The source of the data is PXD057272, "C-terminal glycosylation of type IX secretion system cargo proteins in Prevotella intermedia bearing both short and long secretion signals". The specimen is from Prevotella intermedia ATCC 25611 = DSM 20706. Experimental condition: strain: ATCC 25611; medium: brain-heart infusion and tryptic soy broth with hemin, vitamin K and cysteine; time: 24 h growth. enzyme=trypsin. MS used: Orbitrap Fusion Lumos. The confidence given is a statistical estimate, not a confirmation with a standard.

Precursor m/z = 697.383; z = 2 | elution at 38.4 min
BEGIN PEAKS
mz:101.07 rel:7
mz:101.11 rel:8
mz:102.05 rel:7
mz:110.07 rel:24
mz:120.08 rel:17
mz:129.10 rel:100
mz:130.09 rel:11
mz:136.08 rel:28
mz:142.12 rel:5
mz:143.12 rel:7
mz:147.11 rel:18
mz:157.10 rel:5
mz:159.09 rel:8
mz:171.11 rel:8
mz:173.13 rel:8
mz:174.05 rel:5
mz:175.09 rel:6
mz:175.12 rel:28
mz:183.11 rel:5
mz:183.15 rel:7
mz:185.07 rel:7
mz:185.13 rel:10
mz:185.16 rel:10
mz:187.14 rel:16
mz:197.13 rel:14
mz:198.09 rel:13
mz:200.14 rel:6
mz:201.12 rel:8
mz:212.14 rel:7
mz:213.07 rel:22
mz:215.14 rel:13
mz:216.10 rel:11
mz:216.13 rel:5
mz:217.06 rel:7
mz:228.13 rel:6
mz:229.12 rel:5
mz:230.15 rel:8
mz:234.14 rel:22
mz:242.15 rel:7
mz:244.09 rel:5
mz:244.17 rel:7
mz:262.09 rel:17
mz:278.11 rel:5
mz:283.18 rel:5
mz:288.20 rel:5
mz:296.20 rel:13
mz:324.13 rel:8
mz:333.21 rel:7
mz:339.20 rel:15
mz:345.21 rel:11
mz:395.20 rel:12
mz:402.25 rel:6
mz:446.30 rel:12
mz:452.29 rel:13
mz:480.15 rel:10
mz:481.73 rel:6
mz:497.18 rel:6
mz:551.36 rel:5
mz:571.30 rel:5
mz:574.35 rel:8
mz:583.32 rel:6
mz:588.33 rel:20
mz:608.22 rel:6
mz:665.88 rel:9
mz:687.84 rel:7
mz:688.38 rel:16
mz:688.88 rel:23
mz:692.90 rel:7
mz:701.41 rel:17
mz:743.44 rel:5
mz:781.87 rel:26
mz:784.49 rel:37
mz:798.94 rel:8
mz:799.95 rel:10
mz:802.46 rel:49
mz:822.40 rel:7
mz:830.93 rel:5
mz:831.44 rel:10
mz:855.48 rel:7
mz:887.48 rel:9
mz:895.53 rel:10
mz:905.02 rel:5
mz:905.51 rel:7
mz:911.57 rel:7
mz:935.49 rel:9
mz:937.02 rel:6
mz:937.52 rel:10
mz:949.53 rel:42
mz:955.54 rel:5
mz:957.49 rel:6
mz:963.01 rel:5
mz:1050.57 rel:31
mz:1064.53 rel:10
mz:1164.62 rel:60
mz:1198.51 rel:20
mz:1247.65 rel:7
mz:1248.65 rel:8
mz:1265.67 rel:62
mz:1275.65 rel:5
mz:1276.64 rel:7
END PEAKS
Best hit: KTNTFTLWNLR [0.99]
Mods: none
Monoisotopic mass: 1392.7514 Da
Cleavages seen: 10 of 10
Neutral mass: 1392.751 Da
Order not shown by the fragments: none
Peaks accounted for: 175.12 y(1) +R, 288.20 y(2) +L, 402.25 y(3) +N, 588.33 y(4) +W, 701.41 y(5) +L, 802.46 y(6) +T, 949.53 y(7) +F, 1050.57 y(8) +T, 1164.62 y(9) +N, 1265.67 y(10) +T, 230.15 b(2) +KT, 571.30 y(4)-17, 1247.65 y(10)-18, 1248.65 y(10)-17, 212.14 b(2)-18, 101.11 a(1), 688.38 prec-18^2+, 688.88 prec-17^2+, 120.08 imm(F), 159.09 imm(W)